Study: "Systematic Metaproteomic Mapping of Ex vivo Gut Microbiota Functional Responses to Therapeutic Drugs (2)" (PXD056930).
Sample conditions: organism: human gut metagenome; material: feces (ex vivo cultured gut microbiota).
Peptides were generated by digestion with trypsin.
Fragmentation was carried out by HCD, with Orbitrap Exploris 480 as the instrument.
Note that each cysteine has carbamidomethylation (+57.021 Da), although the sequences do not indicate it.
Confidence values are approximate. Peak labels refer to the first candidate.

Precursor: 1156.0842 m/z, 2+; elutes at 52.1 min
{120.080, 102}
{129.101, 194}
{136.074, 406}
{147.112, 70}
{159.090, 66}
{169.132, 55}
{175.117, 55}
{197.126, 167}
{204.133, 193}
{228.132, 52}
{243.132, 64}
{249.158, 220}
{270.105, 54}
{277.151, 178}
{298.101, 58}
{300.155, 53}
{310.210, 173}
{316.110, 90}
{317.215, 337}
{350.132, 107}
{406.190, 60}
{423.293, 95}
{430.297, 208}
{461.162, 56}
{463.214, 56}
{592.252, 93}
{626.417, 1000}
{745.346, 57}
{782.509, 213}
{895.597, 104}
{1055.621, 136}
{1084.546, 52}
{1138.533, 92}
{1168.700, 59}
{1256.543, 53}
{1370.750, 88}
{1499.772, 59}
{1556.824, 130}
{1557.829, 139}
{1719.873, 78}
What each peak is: 147.11 is y1 +K; 204.13 is y2 +G; 317.22 is y3 +L; 430.30 is y4 +I; 626.42 is y6 +PV; 782.51 is y8 +GV; 895.60 is y9 +I; 1055.62 is y10 +C; 1168.70 is y11 +L; 1370.75 is y13 +SD; 1499.77 is y14 +E; 1556.82 is y15 +G; 1719.87 is y16 +Y; 277.15 is b2 +YL; 406.19 is b3 +E; 463.21 is b4 +G; 592.25 is b5 +E; 1256.54 is b11; 129.10 is y1-H2O; 249.16 is a2; 169.13 is VP-CO internal; 197.13 is VP internal; 243.13 is LE internal; 298.10 is EGE-H2O internal; 300.16 is LEG internal; 310.21 is PVI internal; 316.11 is EGE internal; 350.13 is GEY internal; 423.29 is PVIL internal; 136.07 is immonium Y; 1557.83 is y15 iso1
ID: YLEGEYGESDLCIGVPVILGK [50%]; or YLEGEYGESDICIGVPVILGK [50%]
Neutral mass: 2310.154 Da